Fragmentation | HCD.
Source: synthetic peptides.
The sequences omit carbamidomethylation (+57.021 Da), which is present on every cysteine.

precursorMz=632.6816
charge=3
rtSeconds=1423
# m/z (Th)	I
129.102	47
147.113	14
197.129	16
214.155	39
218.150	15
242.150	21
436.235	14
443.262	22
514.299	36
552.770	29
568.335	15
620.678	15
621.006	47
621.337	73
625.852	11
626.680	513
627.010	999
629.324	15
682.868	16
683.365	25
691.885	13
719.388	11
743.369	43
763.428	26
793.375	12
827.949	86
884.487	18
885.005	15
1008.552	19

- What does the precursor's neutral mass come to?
  1895.023 Da, which is the difference m/z − 1.00728 multiplied by 3.

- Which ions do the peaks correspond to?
  - 147.113: y1
- 218.150: y2
- 443.262: y4
- 514.299: y5
- 629.324: y6
- 743.369: y7
- 436.235: y8(2+)
- 763.428: y14(2+)
- 827.949: y15(2+)
- 884.487: y16(2+)
- 242.150: b2
- 129.102: y1-18
- 1008.552: b9-17
- 568.335: b10-18(2+)
- 625.852: b11-17(2+)
- 682.868: b12-18(2+)
- 683.365: b12-17(2+)
- 214.155: a2
- 626.680: p-18(3+)
- 627.010: p-17(3+)

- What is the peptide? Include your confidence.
  QLEANRLSLKNDAPQAK (secure, 99%)

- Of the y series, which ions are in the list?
  y1, y2, y4, y5, y6, y7, y8, y14, y15 and y16.